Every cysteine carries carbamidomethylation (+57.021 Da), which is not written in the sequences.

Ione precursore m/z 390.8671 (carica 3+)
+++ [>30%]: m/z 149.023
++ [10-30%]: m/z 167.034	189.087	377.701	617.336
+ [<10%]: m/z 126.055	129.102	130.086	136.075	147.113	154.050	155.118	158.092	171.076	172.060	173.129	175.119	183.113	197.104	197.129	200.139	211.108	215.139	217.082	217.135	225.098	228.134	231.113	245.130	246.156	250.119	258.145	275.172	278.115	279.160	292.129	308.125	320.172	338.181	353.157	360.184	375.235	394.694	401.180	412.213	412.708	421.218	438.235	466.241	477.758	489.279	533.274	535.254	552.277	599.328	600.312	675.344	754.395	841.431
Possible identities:
1. SELSHQNSLR [firm]
Molecular formula: C47H79N17O18
Intensity explained: 29%
Bonds covered: 7 of 9
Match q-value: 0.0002
From protein: ATP-sensitive inward rectifier potassium channel 8 (KCNJ8, Q15842)
Position in protein: 372-381
Taxon: Homo sapiens
Neutral mass: 1169.579 Da
Interpreted peaks: y6++ = 377.70, y5 = 617.34, a2 = 189.09, y7++ = 421.22, y4 = 489.28, y1 = 175.12, b2 = 217.08, y5-NH3 = 600.31, y6 = 754.40, y8++ = 477.76, y3 = 375.24, y7 = 841.43, y9-H2O++ = 533.27, y7-NH3++ = 412.71, y5-H2O = 599.33, y7-H2O++ = 412.21, int LSH = 338.18, int LSHQ = 466.24, y1-NH3 = 158.09, int LSH-H2O = 320.17, int SHQ = 353.16

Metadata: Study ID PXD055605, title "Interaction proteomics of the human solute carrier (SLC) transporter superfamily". Organism of origin: Homo sapiens. Conditions of this sample: strain: HEK 293 Jump In T-REx; material: cells; genotype: overexpression of strep-HA-tagged SLC15A3; treatment: doxycycline induction; dose: 1 µg/mL doxycycline; time: 24 h induction; medium: high-glucose DMEM with 10% FBS; extract: StrepTactin affinity purification. The enzyme used for digestion was trypsin. Recorded with HCD fragmentation (instrument: Q Exactive).